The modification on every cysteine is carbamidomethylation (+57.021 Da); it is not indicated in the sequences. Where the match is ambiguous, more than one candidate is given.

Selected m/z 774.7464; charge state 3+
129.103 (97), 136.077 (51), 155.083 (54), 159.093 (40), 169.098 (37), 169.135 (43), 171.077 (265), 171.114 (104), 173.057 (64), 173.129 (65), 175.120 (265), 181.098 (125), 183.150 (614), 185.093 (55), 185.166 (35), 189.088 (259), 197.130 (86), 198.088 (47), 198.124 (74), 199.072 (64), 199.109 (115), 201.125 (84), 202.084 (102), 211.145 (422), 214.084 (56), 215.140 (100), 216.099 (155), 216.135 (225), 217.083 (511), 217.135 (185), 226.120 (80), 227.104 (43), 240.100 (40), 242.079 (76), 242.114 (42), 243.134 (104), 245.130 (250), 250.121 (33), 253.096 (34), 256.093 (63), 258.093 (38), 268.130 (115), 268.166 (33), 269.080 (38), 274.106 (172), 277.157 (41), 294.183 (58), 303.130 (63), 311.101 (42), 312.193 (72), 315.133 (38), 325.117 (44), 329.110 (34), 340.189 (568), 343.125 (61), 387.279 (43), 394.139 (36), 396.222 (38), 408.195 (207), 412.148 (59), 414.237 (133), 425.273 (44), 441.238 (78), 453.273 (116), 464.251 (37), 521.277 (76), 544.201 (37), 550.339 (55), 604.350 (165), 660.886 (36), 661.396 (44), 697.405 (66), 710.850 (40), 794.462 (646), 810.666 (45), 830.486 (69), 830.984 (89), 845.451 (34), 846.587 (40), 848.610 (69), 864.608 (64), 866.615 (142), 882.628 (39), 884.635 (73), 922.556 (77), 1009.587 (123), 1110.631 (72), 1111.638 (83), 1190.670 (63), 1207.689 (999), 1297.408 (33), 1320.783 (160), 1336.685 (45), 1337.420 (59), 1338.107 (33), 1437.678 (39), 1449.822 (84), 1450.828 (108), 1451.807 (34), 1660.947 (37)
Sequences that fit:
1) TDGSSNTPIELPTSKPFYLVR | 99%
Modifications: none | Chemical formula: C104H164N26O34 | Monoisotopic mass: 2321.1903 Da | Mass error: +11.6 ppm | Share of listed intensity explained: 52% | Bonds covered: 14 of 20
Identified fragments:
* 175.12 = y1
* 387.28 = y3
* 550.34 = y4
* 697.41 = y5
* 794.46 = y6
* 922.56 = y7
* 1009.59 = y8
* 1110.63 = y9
* 1207.69 = y10
* 604.35 = y10²⁺
* 1320.78 = y11
* 660.89 = y11²⁺
* 1449.82 = y12
* 830.49 = y14²⁺
* 217.08 = b2
* 274.11 = b3
* 453.27 = y7-NH3²⁺
* 1190.67 = y10-NH3
* 199.07 = b2-H2O
* 256.09 = b3-H2O
* 343.13 = b4-H2O
* 544.20 = b6-H2O
* 189.09 = a2
* 294.18 = internal TPI-H2O
* 303.13 = internal SNT
* 312.19 = internal TPI
* 340.19 = internal PIE
* 408.20 = internal PFY
* 414.24 = internal PTSK
* 441.24 = internal TPIE
* 521.28 = internal PFYL
* 136.08 = Imm-Y
* 830.98 = y14²⁺ 13C
* 1111.64 = y9 13C
* 1450.83 = y12 13C

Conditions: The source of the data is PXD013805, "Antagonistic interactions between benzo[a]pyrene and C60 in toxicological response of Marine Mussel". The sample is from Mytilus galloprovincialis. The sample: material: digestive gland. Digestion was done with trypsin. The measurements were made on LTQ Orbitrap Velos.